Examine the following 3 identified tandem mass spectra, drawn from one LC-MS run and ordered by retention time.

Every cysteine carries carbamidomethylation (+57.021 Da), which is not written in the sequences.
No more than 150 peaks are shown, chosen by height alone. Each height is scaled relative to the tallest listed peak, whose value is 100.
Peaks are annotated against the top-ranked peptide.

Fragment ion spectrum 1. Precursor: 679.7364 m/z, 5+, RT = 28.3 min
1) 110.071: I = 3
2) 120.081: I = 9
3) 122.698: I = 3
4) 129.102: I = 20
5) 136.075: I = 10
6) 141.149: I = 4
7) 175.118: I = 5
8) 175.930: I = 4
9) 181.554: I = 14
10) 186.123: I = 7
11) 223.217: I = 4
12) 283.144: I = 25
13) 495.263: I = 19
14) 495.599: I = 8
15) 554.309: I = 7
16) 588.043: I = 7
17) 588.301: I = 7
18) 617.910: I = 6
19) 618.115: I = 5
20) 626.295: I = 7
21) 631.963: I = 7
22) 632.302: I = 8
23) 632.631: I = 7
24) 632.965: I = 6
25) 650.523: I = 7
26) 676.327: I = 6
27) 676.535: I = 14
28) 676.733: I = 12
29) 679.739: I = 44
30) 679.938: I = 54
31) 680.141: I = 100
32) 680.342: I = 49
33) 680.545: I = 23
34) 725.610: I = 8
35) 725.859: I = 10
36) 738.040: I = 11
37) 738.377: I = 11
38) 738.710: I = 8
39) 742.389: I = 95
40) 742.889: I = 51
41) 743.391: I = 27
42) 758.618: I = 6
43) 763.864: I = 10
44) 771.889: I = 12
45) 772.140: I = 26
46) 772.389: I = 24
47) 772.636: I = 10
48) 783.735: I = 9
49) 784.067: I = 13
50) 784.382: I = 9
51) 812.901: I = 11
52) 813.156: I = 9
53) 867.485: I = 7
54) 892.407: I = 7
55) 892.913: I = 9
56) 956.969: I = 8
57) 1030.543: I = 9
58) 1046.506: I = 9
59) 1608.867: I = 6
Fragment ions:
* 680.14 = p⁵⁺ 2nd isotope
* 742.39 = y13²⁺
* 679.94 = p⁵⁺ isotope
* 742.89 = y13²⁺ isotope
* 680.34 = p⁵⁺ 3rd isotope
* 679.74 = p⁵⁺
* 743.39 = y13²⁺ 2nd isotope
* 283.14 = a2
* 495.26 = y13³⁺
* 784.07 = y22³⁺ isotope
* 738.04 = y21³⁺
* 738.38 = y21³⁺ isotope
* 136.08 = imm Y
* 1046.51 = b9
* 1030.54 = y8
* 784.38 = b7
* 783.74 = y22³⁺
* 892.91 = b17²⁺ isotope
* 120.08 = imm F
* 495.60 = y13³⁺ isotope
* 738.71 = y21³⁺ 2nd isotope
* 892.41 = b17²⁺
* 867.49 = y7
* 554.31 = y4
* 186.12 = internal GK
* 676.33 = p-NH3⁵⁺
* 175.12 = y1
* 110.07 = imm H
Match: FYGKNSSYVHGGLDSNGKPADAVYGQKEIHR (highly likely, 90%)
Precursor error: -1.0 ppm; Explained intensity: 67%; Bond coverage: 9 of 30

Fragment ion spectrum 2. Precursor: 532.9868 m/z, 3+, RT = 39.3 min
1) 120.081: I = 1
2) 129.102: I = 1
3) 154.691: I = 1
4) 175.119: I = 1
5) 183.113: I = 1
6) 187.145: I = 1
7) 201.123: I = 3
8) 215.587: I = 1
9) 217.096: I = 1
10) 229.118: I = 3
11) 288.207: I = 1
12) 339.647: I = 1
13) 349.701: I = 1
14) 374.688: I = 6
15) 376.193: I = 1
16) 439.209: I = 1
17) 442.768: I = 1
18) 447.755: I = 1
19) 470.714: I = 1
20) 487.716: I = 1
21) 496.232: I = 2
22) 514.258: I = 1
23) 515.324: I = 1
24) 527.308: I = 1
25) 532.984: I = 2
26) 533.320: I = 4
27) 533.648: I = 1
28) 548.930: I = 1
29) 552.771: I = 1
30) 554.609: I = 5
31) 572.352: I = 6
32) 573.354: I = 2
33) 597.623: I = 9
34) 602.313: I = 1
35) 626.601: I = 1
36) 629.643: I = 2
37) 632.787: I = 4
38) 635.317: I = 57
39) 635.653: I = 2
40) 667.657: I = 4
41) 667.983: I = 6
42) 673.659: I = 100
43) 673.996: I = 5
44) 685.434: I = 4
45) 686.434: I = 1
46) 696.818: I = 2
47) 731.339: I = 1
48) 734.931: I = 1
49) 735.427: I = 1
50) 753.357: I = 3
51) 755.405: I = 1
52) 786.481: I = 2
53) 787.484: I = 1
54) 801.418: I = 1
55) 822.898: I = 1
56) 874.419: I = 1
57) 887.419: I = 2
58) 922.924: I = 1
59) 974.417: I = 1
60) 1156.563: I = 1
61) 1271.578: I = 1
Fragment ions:
* 572.35 = y5
* 533.32 = p³⁺ isotope
* 685.43 = y6
* 532.98 = p³⁺
* 786.48 = y7
* 573.35 = y5 isotope
* 734.93 = y13²⁺
* 175.12 = y1
* 686.43 = y6 isotope
* 515.32 = y4
* 447.76 = b8-H2O²⁺
* 735.43 = y13²⁺ isotope
* 787.48 = y7 isotope
* 527.31 = p-NH3³⁺
* 288.21 = y2
Match: KPQSKELTLGNLLR (highly likely, 90%)
Precursor error: +1.7 ppm; Explained intensity: 11%; Bond coverage: 7 of 13

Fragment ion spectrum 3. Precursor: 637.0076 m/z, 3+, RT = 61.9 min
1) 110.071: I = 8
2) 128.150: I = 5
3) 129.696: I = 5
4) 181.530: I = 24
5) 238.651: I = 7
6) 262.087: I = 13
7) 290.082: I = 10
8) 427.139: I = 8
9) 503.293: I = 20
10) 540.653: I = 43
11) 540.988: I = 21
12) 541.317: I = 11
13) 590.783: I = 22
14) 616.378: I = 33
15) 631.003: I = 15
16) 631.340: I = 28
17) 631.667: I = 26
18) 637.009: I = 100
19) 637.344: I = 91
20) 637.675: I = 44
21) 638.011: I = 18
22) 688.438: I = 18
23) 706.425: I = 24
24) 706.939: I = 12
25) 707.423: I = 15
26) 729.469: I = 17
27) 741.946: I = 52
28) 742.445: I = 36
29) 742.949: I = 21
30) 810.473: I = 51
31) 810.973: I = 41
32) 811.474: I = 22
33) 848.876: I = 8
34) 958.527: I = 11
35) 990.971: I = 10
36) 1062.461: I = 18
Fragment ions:
* 637.01 = p³⁺
* 637.34 = p³⁺ isotope
* 741.95 = y13²⁺
* 810.47 = y14²⁺
* 637.68 = p³⁺ 2nd isotope
* 540.65 = y14³⁺
* 810.97 = y14²⁺ isotope
* 742.45 = y13²⁺ isotope
* 616.38 = y5
* 631.34 = p-NH3³⁺
* 706.43 = y12²⁺
* 811.47 = y14²⁺ 2nd isotope
* 590.78 = b10²⁺
* 540.99 = y14³⁺ isotope
* 742.95 = y13²⁺ 2nd isotope
* 503.29 = y4
* 638.01 = p³⁺ 3rd isotope
* 729.47 = y6
* 631.00 = p-H2O³⁺
* 262.09 = a2
* 958.53 = y8
* 290.08 = b2
* 427.14 = b3
* 110.07 = imm H
Match: CEHAARIINDLLQSLR (highly likely, 90%)
Precursor error: +0.5 ppm; Explained intensity: 82%; Bond coverage: 7 of 15

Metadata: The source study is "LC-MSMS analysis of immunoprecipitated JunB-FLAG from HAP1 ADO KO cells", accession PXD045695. organism=Homo sapiens. The study asks whether N-terminal cysteine proteins are acetylated by NatA or oxidised by the oxygen-sensing enzyme ADO. Here, FLAG-tagged JunB was immunoprecipitated from ADO knockout HAP1 cells treated with control siRNA or siRNA against NAA10 or NAA20, with two biological replicates each. The JunB N-terminal acetylation status was then determined by LC-MS/MS. Digested with trypsin. Recorded with HCD fragmentation (instrument: Orbitrap Eclipse).